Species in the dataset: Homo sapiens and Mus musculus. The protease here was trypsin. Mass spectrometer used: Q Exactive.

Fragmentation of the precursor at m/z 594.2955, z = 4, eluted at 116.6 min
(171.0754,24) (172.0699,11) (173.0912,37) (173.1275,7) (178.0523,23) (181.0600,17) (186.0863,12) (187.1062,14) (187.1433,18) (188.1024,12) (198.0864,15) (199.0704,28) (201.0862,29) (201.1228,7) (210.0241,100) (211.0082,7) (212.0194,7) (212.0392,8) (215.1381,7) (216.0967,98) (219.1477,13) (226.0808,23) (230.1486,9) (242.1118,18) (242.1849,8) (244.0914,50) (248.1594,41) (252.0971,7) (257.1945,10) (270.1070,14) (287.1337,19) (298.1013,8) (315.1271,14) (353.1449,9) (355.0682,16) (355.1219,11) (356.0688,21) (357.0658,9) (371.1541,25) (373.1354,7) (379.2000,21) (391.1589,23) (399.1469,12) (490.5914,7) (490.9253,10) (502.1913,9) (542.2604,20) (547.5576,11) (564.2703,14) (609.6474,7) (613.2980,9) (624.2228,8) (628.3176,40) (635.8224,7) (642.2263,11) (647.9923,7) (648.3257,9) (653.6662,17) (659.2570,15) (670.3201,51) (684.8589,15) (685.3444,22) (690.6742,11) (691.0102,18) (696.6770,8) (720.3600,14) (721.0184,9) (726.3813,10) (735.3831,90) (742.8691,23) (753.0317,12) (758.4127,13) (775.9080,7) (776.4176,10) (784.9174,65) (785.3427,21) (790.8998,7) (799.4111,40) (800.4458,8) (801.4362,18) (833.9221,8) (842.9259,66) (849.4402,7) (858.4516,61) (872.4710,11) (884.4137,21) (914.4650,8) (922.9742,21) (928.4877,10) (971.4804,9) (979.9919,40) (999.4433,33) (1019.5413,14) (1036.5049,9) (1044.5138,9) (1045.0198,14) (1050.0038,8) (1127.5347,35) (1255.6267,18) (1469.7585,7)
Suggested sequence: TNAENEFVTIKKDVDGAYMTK
Match confidence: confident
Calculated monoisotopic mass: 2373.1522 Da
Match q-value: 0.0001
Protein match: Keratin, type II cytoskeletal 1 (KRT1, P04264)
Taxon: Homo sapiens
Labelled peaks:
| m/z | ion |
|---|---|
| 173.0912 | internal-AE-CO |
| 173.1275 | internal-VT-CO |
| 186.0863 | internal-NA |
| 187.1433 | internal-TI-CO |
| 188.1024 | a2 |
| 198.0864 | b2-H2O |
| 199.0704 | b2-NH3 |
| 201.0862 | internal-AE |
| 201.1228 | internal-VT |
| 215.1381 | internal-TI |
| 216.0967 | b2 |
| 226.0808 | internal-EN-H2O |
| 230.1486 | y2-H2O |
| 242.1849 | internal-IK |
| 244.0914 | internal-EN |
| 248.1594 | y2 |
| 257.1945 | internal-KK |
| 270.1070 | b3-NH3 |
| 287.1337 | b3 |
| 315.1271 | internal-NAE |
| 355.1219 | internal-ENE-H2O |
| 373.1354 | internal-ENE |
| 379.2000 | y3 |
| 391.1589 | internal-NEF |
| 399.1469 | b4-NH3 |
| 490.5914 | y13 3+ |
| 490.9253 | y13 3+ iso1 |
| 542.2604 | y4 |
| 564.2703 | y10 2+ |
| 613.2980 | y5 |
| 628.3176 | y11 2+ |
| 653.6662 | y17 3+ |
| 659.2570 | b6 |
| 670.3201 | y6 |
| 684.8589 | y12 2+ |
| 696.6770 | y18 3+ |
| 720.3600 | y19 3+ |
| 726.3813 | y13-H2O 2+ |
| 735.3831 | y13 2+ |
| 775.9080 | y14-H2O 2+ |
| 784.9174 | y14 2+ |
| 785.3427 | y7 |
| 849.4402 | y15-H2O 2+ |
| 858.4516 | y15 2+ |
| 884.4137 | y8 |
| 914.4650 | y16-NH3 2+ |
| 922.9742 | y16 2+ |
| 971.4804 | y17-NH3 2+ |
| 979.9919 | y17 2+ |
| 999.4433 | y9 |
| 1044.5138 | y18 2+ |
| 1045.0198 | y18 2+ iso1 |
| 1127.5347 | y10 |
| 1255.6267 | y11 |
| 1469.7585 | y13 |